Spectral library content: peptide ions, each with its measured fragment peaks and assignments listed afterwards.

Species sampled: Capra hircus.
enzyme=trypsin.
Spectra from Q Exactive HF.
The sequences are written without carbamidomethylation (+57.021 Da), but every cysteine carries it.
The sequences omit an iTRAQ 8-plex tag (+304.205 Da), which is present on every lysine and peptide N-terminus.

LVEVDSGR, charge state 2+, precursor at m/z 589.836
- 103.427|2
- 110.072|5
- 112.087|5 = immonium R-NH3
- 122.595|2
- 139.087|3
- 141.094|5
- 143.108|3
- 145.060|2 = SG internal
- 145.100|6
- 147.109|9
- 149.116|3
- 157.097|3
- 158.092|9 = y1-NH3
- 159.104|4
- 163.111|4
- 168.140|2
- 171.112|2
- 171.200|2
- 171.468|2
- 171.489|2
- 172.108|2
- 175.119|17 = y1
- 201.181|9
- 203.183|9
- 205.190|4
- 213.160|2
- 215.114|6 = y2-NH3
- 219.192|3
- 221.195|5
- 223.200|2
- 227.424|4
- 229.119|3 = VE internal
- 232.142|3 = y2
- 277.149|2
- 301.161|3 = y3-H2O
- 302.145|4 = y3-NH3
- 304.224|4
- 305.209|6
- 319.173|100 = y3
- 321.203|2
- 342.202|3
- 345.150|2
- 388.197|3
- 390.298|5 = a1
- 399.162|2
- 416.189|3 = y4-H2O
- 417.175|8 = y4-NH3
- 418.293|26 = b1
- 434.199|24 = y4
- 489.369|2 = a2
- 516.242|2 = y5-NH3
- 517.361|8 = b2
- 528.237|2
- 533.267|9 = y5
- 644.298|3 = y6-H2O
- 646.404|9 = b3
- 662.314|7 = y6
- 761.382|9 = y7
- 771.354|3
- 860.500|2 = b5
- 874.460|19
- 1032.549|3
- 1036.582|3
Confidence: secure, 99%

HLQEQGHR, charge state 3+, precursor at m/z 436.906
- 101.071|10 = immonium Q
- 107.141|3
- 110.071|100 = immonium H
- 131.118|5
- 134.057|2
- 141.093|6
- 143.104|4
- 145.101|5
- 147.109|7
- 153.108|26
- 158.093|4 = y1-NH3
- 159.104|4
- 160.088|4
- 167.092|3 = GH-CO internal
- 171.087|3
- 175.119|24 = y1
- 179.944|3
- 190.123|4
- 195.089|4 = GH internal
- 201.182|7
- 203.183|3
- 207.640|10
- 221.637|27 = b1²⁺
- 223.157|3
- 227.413|4
- 227.437|3
- 235.119|7
- 238.330|2
- 242.152|2
- 252.148|5
- 278.126|2
- 278.176|2 = b2²⁺
- 290.093|2
- 305.209|6 = tag ion
- 311.409|2
- 342.208|3 = b3²⁺
- 352.173|3 = y3-NH3
- 369.197|8 = y3
- 389.158|3
- 414.275|15 = a1
- 442.268|28 = b1
- 480.228|3 = y4-NH3
- 497.257|8 = y4
- 549.275|4
- 550.279|5
- 580.256|3
- 626.299|11 = y5
- 647.329|2
- 737.326|6 = y6-NH3
- 754.364|14 = y6
- 867.443|6 = y7
Confidence: secure, 99%

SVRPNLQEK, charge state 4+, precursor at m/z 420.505
- 101.071|21 = immonium Q
- 102.055|16 = immonium E
- 110.071|16
- 112.087|3 = immonium R-NH3
- 129.066|3
- 129.102|7
- 130.050|2
- 130.086|8
- 136.076|2
- 138.609|2
- 139.087|5
- 141.093|6
- 141.104|3
- 143.104|5
- 145.101|8
- 147.110|9
- 149.117|7
- 152.607|5
- 153.108|88
- 157.097|3
- 159.102|3
- 163.111|5
- 167.082|4
- 169.134|2
- 171.384|2
- 181.618|3
- 184.109|3
- 185.120|3
- 187.127|2
- 188.111|2
- 188.149|3
- 190.152|3
- 192.159|3
- 195.077|3
- 201.182|30
- 203.184|25
- 205.190|18
- 212.103|9
- 213.088|2
- 219.193|15
- 221.195|14
- 223.201|7
- 227.426|3
- 233.132|3
- 241.083|4
- 241.118|3
- 258.146|4
- 280.169|3
- 305.209|9 = tag ion
- 310.209|3
- 315.203|2 = b3-H2O²⁺
- 324.208|18 = b3²⁺
- 325.189|4
- 326.184|2
- 343.212|3
- 350.190|2
- 363.730|2 = b4-H2O²⁺
- 372.733|4 = b4²⁺
- 374.231|6
- 381.249|4
- 392.240|9 = b1
- 394.257|5
- 406.183|2
- 407.247|8
- 415.759|41
- 429.257|6
- 429.757|100 = b5²⁺
- 434.248|2
- 451.313|32 = y1
- 463.302|3
- 471.801|3
- 472.301|72
- 473.296|3 = b2-H2O
- 485.805|3
- 486.301|10 = b6²⁺
- 491.311|3 = b2
- 494.317|2
- 494.813|31
- 508.333|3
- 536.333|7
- 550.326|6 = b7²⁺
- 554.306|7
- 562.342|8 = y2-H2O
- 580.357|15 = y2
- 630.386|10 = b3-NH3
- 639.396|6
- 647.409|3 = b3
- 684.412|6
- 685.430|3
- 688.421|2
- 691.392|4 = y3-NH3
- 712.406|3
- 767.452|3
- 795.467|4
- 797.492|4
- 801.499|4
- 841.492|5
- 842.508|3
- 846.518|3
- 858.508|6 = b5
Confidence: secure, 99%

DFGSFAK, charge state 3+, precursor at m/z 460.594
- 102.055|1
- 103.054|4
- 104.053|2
- 127.050|2 = GS-H2O internal
- 129.102|6
- 130.066|2
- 130.087|5
- 132.081|1
- 136.076|1
- 139.087|3
- 141.093|5
- 141.103|4
- 143.104|5
- 144.081|3
- 145.061|3 = GS internal
- 145.101|9
- 147.109|14
- 149.117|4
- 153.108|17
- 159.090|4
- 159.106|2
- 160.076|1
- 162.092|2
- 163.111|4
- 165.118|2
- 169.116|1
- 172.077|5
- 181.619|2
- 187.126|2
- 188.110|3
- 188.148|1
- 189.102|4
- 191.118|10 = FA-CO internal
- 201.182|32
- 203.184|19
- 205.097|1 = FG internal
- 205.190|8
- 207.113|15
- 210.622|1
- 211.108|1
- 213.115|3
- 215.121|6
- 217.096|1
- 219.113|3 = FA internal
- 219.191|21
- 221.194|14
- 223.201|5
- 226.161|2 = y1²⁺
- 227.432|1
- 231.126|1
- 233.132|3
- 235.109|5
- 241.136|1
- 246.124|6
- 261.153|2
- 261.681|1 = y2²⁺
- 263.102|1
- 274.119|5
- 284.156|1
- 302.160|1
- 304.169|3
- 304.221|1
- 305.208|9 = tag ion
- 322.237|7
- 324.173|1
- 345.182|4
- 348.253|1
- 388.284|1
- 393.192|1
- 397.711|2
- 405.709|1
- 406.716|4
- 418.294|2
- 419.234|4
- 420.235|100 = b1
- 450.315|3
- 451.314|58 = y1
- 487.317|1
- 504.344|1 = y2-H2O
- 508.337|3
- 522.351|38 = y2
- 537.339|2
- 539.309|12 = a2
- 567.305|17 = b2
- 571.272|2
- 596.331|2 = a3
- 606.319|1 = b3-H2O
- 623.336|2
- 624.326|37 = b3
- 669.424|4 = y3
- 675.333|1
- 681.352|2
- 683.364|16 = a4
- 692.347|2
- 693.347|39 = b4-H2O
- 711.357|24 = b4
- 812.427|2
- 830.441|5
- 840.413|2 = b5-H2O
- 858.428|2 = b5
Confidence: secure, 99%

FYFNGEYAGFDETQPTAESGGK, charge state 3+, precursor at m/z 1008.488
- 101.072|28 = immonium Q
- 110.071|17
- 136.076|100 = immonium Y
- 138.056|12
- 139.087|14
- 141.093|33
- 143.109|22
- 145.101|34
- 147.109|48
- 149.116|23
- 155.082|18
- 157.097|13
- 159.092|25
- 163.112|16
- 171.076|22
- 171.113|25
- 171.293|12
- 175.119|28
- 177.102|17
- 181.097|27
- 199.108|29
- 201.182|60
- 203.184|62
- 205.191|25
- 212.104|30
- 213.088|15
- 217.082|17
- 219.193|38
- 221.195|36
- 223.201|15
- 227.433|47
- 235.109|14
- 245.078|43
- 263.104|20
- 268.132|12
- 283.142|24
- 305.209|37 = tag ion
- 320.124|15 = GFD internal
- 328.117|13
- 362.230|63
- 399.186|12 = PTAE internal
- 404.278|13
- 419.245|25
- 424.279|16 = a1
- 451.314|26 = y1
- 452.277|88 = b1
- 463.278|17
- 508.336|20 = y2
- 525.795|12
- 565.358|36 = y3
- 587.346|20 = a2
- 598.350|15
- 598.847|23
- 615.342|55 = b2
- 630.342|18
- 630.863|12
- 639.867|12
- 649.352|17
- 652.390|60 = y4
- 712.878|18
- 741.391|16
- 741.878|27
- 762.419|44
- 778.405|26
- 781.431|41 = y5
- 784.437|13
- 797.924|19
- 852.469|26 = y6
- 877.441|58
- 882.944|28
- 883.461|13
- 906.472|28
- 907.463|21
- 908.486|13
- 934.460|17
- 935.482|15
- 953.512|20 = y7
- 1035.502|13
- 1050.568|82 = y8
- 1063.504|92
- 1098.631|26
- 1120.546|25
- 1161.615|14
- 1198.564|22
- 1201.650|19
- 1226.572|32
- 1227.559|15
- 1263.634|12
- 1281.692|12
- 1298.613|20
- 1316.664|16
- 1328.716|55
- 1329.152|47
- 1354.627|27
- 1365.745|31
- 1366.758|40
- 1536.839|14
- 1567.856|20
- 1765.875|21
- 2886.710|20
Confidence: secure, 99%